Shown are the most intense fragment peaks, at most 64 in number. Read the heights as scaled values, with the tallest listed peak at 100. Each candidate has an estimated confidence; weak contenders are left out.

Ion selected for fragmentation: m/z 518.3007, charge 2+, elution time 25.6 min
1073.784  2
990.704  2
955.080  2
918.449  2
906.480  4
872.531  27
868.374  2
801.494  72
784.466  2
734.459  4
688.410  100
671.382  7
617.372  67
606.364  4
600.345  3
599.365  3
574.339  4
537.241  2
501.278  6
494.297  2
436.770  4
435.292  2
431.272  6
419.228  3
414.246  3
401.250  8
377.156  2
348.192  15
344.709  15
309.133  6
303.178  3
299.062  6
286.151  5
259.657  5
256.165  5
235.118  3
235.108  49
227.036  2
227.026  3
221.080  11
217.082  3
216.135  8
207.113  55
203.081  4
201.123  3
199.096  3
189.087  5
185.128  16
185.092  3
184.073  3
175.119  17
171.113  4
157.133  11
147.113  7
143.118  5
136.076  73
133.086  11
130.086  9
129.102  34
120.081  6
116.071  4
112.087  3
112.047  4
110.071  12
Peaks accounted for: 175.12 is y1 +R; 303.18 is y2 +Q; 431.27 is y3 +K; 259.66 is y4(2+) +S; 617.37 is y5 +V; 688.41 is y6 +A; 344.71 is y6(2+); 801.49 is y7 +L; 401.25 is y7(2+); 872.53 is y8 +A; 436.77 is y8(2+); 235.11 is b2 +YA; 348.19 is b3 +L; 419.23 is b4 +A; 286.15 is y2-NH3; 414.25 is y3-NH3; 501.28 is y4-NH3; 599.37 is y5-H2O; 600.35 is y5-NH3; 671.38 is y6-NH3; 784.47 is y7-NH3; 207.11 is a2; 143.12 is int(AV-CO); 157.13 is int(AL-CO); 171.11 is int(AV); 185.13 is int(AL); 216.14 is int(SK); 256.17 is int(ALA); 112.09 is imm R-NH3; 136.08 is imm Y
Likeliest peptide: YALAVSKQR, probability 0.99
Modifications: none; Molecular formula: C46H78N14O13; Calculated mass: 1034.5873 Da; Mass error: -0.4 ppm; Matched intensity: 77%; Bond coverage: 8 of 8; Protein's organism: Homo sapiens; Residues whose order the peaks leave open: none

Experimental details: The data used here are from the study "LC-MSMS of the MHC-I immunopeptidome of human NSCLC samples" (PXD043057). Sample species: Homo sapiens. Sample details: material: lung tumor tissue; clinical group: non-small cell lung carcinoma; extract: MHC class I immunoprecipitation (W6/32), eluted peptides. The peptides were measured without protease digestion. Spectra from orbitrap.